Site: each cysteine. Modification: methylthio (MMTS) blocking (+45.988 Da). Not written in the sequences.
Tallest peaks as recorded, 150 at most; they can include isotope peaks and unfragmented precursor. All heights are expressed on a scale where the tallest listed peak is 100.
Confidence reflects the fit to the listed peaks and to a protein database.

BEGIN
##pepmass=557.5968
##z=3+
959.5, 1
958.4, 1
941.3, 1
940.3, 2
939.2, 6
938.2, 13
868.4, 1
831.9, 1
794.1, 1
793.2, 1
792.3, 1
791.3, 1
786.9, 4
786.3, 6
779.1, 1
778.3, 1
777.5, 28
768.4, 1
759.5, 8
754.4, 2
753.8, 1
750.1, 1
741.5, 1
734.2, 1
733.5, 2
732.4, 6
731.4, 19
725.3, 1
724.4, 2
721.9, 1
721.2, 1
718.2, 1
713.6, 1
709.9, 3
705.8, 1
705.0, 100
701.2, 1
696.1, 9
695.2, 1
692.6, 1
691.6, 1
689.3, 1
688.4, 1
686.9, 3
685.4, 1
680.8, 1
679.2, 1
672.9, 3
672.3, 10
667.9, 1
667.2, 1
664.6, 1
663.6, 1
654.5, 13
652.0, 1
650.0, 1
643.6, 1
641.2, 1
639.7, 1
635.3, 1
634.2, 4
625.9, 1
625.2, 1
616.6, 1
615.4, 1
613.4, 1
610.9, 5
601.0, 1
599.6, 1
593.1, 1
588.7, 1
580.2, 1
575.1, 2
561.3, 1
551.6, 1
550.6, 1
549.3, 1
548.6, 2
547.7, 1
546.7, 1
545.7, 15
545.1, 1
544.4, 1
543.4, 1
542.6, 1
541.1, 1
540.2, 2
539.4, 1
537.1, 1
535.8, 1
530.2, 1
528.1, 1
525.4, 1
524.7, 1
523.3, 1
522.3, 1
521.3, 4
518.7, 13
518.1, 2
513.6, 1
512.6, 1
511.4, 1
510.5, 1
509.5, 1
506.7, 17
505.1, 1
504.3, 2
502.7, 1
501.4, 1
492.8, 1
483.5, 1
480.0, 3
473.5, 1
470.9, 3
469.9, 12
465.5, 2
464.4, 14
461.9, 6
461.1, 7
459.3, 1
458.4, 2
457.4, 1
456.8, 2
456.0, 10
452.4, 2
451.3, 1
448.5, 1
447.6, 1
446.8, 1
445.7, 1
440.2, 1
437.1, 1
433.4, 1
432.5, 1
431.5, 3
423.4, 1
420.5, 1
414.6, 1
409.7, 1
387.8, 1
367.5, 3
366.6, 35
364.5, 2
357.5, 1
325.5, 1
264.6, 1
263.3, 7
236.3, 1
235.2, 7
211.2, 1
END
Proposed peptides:
1. VYTSLCPHYWVEK - 98%
Elemental formula: C78H111N17O20S2; Calculated mass: 1669.7633 Da; Cleavages seen: 7 of 12; Protein's organism: Bemisia tabaci
Ions assigned:
235.2 → a2
263.3 → b2
431.5 → y6++
464.4 → y11-H2O+++
480.0 → y7++
518.7 → y12-H2O+++
545.7 → y8-NH3++ or y8-H2O++
610.9 → y9++
654.5 → y10++
696.1 → y11-H2O++
705.0 → y11++
724.4 → y5
725.3 → y5 M+1
777.5 → y12-H2O++
786.3 → y12++

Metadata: This one is from Bemisia tabaci. Sample details: material: whole adult insects; medium: cotton seedlings. Digest: trypsin. The instrument in this experiment was LTQ Orbitrap Velos. Expect fragment mass errors of up to 0.5 m/z.